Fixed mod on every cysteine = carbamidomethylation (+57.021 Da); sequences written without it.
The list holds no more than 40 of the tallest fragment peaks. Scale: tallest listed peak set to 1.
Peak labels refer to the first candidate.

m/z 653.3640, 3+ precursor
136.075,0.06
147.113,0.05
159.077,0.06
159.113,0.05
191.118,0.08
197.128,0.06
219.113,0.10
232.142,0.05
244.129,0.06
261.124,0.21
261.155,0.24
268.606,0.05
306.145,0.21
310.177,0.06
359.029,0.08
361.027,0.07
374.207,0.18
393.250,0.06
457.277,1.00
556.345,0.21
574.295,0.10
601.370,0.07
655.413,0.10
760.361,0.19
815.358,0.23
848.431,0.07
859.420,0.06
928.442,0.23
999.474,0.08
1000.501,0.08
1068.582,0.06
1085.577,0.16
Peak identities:
136.075 → imm(Y)
147.113 → y1
197.128 → internal VP
244.129 → y2-NH3
261.124 → internal PY
261.155 → y2
374.207 → internal PYL
393.250 → b7^2
457.277 → y4
556.345 → y5
601.370 → b5
655.413 → y6
1068.582 → b10-NH3
Candidate peptides:
1. KVPYLLAADNAM(+15.99)VVPVNK	90%
Modified residues: oxidation on M12
Theoretical neutral mass: 1957.0707 Da
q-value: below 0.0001
Observed mass: 1957.070 Da

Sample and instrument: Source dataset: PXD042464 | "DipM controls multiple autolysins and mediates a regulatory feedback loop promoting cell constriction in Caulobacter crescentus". Sample origin: Caulobacter vibrioides. Experimental condition: strain: NA1000 derivative; material: cells; extract: anti-FLAG co-immunoprecipitation after formaldehyde crosslinking. Enzyme: trypsin. Mass spectrometer: Q Exactive Plus. Fragmentation method: HCD.